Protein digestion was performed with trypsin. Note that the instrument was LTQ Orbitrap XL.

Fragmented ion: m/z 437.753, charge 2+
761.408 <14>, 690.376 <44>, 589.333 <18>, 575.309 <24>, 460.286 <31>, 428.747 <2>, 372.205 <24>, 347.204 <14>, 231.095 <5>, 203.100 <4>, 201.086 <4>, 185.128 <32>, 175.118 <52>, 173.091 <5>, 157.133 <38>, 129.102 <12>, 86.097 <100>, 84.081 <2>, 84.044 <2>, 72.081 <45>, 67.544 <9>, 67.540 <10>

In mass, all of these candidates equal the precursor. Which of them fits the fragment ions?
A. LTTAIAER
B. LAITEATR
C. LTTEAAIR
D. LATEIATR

D

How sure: near certain
Matched peaks:
84.04	imm. E-H2O
86.10	imm. L/I
157.13	a2
173.09	int(AT)
175.12	y1
185.13	b2
203.10	int(TE-CO)
231.10	int(TE)
347.20	y3
372.21	y7-H2O++
428.75	precursor-H2O++
460.29	y4
589.33	y5
690.38	y6
761.41	y7